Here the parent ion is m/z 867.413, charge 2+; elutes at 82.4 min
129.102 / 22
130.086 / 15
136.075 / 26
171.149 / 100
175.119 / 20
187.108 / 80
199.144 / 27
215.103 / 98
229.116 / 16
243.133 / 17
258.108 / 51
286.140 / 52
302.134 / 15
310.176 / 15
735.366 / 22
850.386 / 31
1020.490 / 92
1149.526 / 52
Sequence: DVAADLEGLDSTTAAER
Confidence: highly likely
PTMs: none
Formula: C70H116N20O31
Calculated monoisotopic mass: 1732.8115 Da
Matched intensity: 71%
Cleavages seen: 7 of 16
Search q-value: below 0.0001
From protein: Isoleucine--tRNA ligase (ileS, A0A147FBJ0)
Position in protein: 765-781
Neutral mass: 1732.811 Da
Peak labels: 175.119 = y1, 735.366 = y7, 850.386 = y8, 1020.490 = y10, 1149.526 = y11, 215.103 = b2, 286.140 = b3, 187.108 = a2, 229.116 = int(DL), 243.133 = int(LE), 258.108 = int(AAD)

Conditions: organism=Microbacterium sp. LEw-1055. Shotgun proteomics of the bacterium Microbacterium lemovicicum Viu22 exposed to 10 µM uranyl nitrate versus an untreated control, sampled at 30 min, 4 h and 24 h. Proteins were identified against a database derived from the strain's complete genome. Sample conditions: strain: Viu22. The peptides result from digestion with trypsin. Instrument | Q Exactive HF.